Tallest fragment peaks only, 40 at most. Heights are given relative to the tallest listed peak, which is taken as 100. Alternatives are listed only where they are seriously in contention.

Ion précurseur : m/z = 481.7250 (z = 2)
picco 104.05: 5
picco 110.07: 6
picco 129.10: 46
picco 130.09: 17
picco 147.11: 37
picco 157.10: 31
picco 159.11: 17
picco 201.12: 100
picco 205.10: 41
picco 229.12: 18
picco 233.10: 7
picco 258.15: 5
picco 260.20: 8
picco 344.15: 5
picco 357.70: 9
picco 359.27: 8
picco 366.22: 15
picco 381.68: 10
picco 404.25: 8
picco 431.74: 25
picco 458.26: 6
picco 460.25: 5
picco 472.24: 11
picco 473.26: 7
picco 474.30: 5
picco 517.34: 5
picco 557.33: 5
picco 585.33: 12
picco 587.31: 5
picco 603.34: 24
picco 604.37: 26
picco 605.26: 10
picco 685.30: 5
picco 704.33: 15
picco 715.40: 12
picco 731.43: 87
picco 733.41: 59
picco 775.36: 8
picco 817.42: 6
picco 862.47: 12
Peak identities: 147.11 = y1 +K; 381.68 = y6^2+; 685.30 = b6; 129.10 = y1-H2O; 130.09 = y1-NH3; 104.05 = imm(M); 110.07 = imm(H)
Candidate sequences:
1. AEHFEAMK (90%)
Mods: none | Formula: C42H63N11O13S | Monoisotopic mass: 961.4328 Da | Precursor error: +2.8 ppm | Explained intensity: 17% | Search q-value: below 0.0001 | Taxon: Cellulophaga lytica | Neutral mass: 961.435 Da
Another precursor seems to contribute: TMKEDVLK (2+, m/z 482.26): 233.10 = b2; 260.20 = y2; 359.27 = y3; 474.30 = y4; 603.34 = y5; 605.26 = b5; 731.43 = y6; 817.42 = b7; 862.47 = y7

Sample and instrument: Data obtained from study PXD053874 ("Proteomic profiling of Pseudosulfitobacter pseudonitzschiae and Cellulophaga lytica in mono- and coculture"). The study covers Cellulophaga lytica and Pseudosulfitobacter pseudonitzschiae. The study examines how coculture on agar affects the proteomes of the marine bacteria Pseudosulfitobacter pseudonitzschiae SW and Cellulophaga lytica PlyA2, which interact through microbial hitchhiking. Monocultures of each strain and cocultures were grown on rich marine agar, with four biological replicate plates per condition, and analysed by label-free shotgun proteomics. Sample details: material: cells from agar colonies; medium: RMAR agar (1.2% agar). Digested with trypsin. Instrument used: Orbitrap Exploris 480. Fragmentation used: HCD.